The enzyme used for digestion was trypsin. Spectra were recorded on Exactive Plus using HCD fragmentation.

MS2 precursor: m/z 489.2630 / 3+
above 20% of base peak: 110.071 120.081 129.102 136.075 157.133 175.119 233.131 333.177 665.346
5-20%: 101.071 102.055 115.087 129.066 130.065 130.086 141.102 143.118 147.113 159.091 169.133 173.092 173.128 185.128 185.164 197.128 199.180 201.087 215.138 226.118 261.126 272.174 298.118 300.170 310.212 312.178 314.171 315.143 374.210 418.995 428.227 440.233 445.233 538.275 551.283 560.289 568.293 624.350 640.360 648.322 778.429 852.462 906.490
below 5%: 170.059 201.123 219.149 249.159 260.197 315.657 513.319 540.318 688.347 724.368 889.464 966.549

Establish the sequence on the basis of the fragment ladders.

Given a precursor m/z of 489.2630 and a charge of 3+, the neutral mass equals 1464.767 Da.

y ions in order from the C-terminus, measured from water plus a proton (19.018):
y1 175.119: +156.101 = R
y2 312.178: +137.059 = H
y3 440.233: +128.055 = Q
y4 568.293: +128.060 = Q
y5 665.346: +97.053 = P
y6 778.429: +113.083 = L/I
y7 906.490: +128.061 = Q
From the last y ion to the whole peptide (MH+): 559.28 = an unresolved gap

b ladder (N-terminus first), start = proton (1.007):
b2 261.126: +260.119 = a mass that would fit L/I + M(+15.99), or P + Y
b3 374.210: +113.084 = L/I
b4 560.289: +186.079 = W
b5 688.347: +128.058 = Q

That gives [260.119 Da]LWQLPQQHR; these steps do not settle the rest. L stands for leucine or isoleucine, which have the same mass.

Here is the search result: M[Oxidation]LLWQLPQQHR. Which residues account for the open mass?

260.119 Da is M[Oxidation]L, whose residues add up to 260.119.
The peptide's calculated mass is 1464.766 Da.

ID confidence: 99%
Peak annotations: 665.35 = y5, 233.13 = a2, 175.12 = y1, 333.18 = y5 2+, 110.07 = imm. H, 374.21 = b3, 159.09 = imm. W, 778.43 = y6, 261.13 = b2, 440.23 = y3, 568.29 = y4, 315.14 = WQ internal, 906.49 = y7, 428.23 = LWQ internal, 226.12 = PQ internal, 300.17 = LW internal, 197.13 = b2-CH4SO, 101.07 = imm. Q, 310.21 = b3-CH4SO, 272.17 = LW-CO internal, 624.35 = b5-CH4SO, 648.32 = y5-NH3, 560.29 = b4, 538.28 = y8-NH3 2+, 312.18 = y2, 445.23 = y7-NH3 2+, 889.46 = y7-NH3, 688.35 = b5